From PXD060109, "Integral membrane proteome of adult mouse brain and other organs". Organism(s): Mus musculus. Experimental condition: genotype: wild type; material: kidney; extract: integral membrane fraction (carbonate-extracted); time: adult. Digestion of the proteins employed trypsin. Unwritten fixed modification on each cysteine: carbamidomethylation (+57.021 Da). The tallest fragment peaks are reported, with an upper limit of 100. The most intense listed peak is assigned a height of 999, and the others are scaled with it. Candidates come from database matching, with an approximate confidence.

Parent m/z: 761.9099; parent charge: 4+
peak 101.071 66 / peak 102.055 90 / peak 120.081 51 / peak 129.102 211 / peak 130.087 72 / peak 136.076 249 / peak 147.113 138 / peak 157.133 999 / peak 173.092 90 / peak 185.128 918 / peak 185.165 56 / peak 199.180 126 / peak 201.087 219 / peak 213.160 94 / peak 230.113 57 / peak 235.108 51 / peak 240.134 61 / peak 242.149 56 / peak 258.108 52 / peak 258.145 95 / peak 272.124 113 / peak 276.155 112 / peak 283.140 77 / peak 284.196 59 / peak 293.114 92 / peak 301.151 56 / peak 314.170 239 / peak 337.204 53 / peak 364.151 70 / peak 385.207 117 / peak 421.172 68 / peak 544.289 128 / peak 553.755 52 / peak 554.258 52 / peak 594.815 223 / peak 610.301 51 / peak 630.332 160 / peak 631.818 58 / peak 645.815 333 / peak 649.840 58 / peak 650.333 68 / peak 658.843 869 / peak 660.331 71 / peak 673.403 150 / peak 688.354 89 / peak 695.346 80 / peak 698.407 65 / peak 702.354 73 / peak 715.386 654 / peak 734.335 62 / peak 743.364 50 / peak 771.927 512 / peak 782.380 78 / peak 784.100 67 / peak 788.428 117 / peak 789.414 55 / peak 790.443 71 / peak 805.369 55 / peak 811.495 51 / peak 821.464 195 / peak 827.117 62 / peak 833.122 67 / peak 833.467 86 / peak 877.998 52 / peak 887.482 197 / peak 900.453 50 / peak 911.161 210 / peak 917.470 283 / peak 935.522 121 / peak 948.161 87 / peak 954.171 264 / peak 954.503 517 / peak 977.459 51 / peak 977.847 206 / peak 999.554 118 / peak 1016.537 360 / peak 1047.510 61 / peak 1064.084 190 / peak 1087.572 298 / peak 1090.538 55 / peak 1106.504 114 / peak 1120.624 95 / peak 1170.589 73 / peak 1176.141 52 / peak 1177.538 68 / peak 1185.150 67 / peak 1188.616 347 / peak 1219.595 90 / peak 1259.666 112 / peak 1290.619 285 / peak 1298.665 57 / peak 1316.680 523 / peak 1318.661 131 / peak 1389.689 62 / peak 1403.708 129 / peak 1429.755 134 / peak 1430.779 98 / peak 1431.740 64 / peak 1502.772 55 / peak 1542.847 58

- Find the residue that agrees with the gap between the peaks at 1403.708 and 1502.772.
  The separation is 99.064, consistent with valine (V) at residue mass 99.068.

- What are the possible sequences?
  LAEAYEQIEKDLVLLGATAVEDRLQEK - confident

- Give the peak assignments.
  101.071: immonium Q
102.055: immonium E
129.102: y1-H2O
130.087: y1-NH3
136.076: immonium Y
147.113: y1
157.133: a2
173.092: int(AT)
185.128: b2
185.165: int(LV-CO)
201.087: int(AE)
213.160: int(LV)
230.113: int(GAT)
235.108: int(AY)
242.149: int(QI)
258.108: int(EQ)
258.145: y2-H2O
272.124: int(AEA)
276.155: y2
284.196: int(LLG)
293.114: int(YE)
301.151: int(GATA)
314.170: b3
337.204: y5++
364.151: int(EAY)
385.207: b4
421.172: int(YEQ)
544.289: y9++
594.815: y10++
630.332: y11++
645.815: b11++
649.840: y12-H2O++
650.333: y12-NH3++
658.843: y12++
673.403: y5
702.354: b12++
715.386: y13++
771.927: y14++
788.428: y6
805.369: b7
821.464: y15++
833.122: y22+++
877.998: y16++
887.482: y23+++
900.453: b8-H2O
911.161: y24+++
917.470: y7
935.522: y17++
954.171: y25+++
954.503: y25+++ 13C
977.847: y26+++
999.554: y18++
1016.537: y8
1047.510: b9
1064.084: y19++
1087.572: y9
1120.624: y20++
1176.141: y21-NH3++
1188.616: y10
1259.666: y11
1290.619: b11
1298.665: y12-H2O
1316.680: y12
1403.708: b12
1429.755: y13
1502.772: b13
1542.847: y14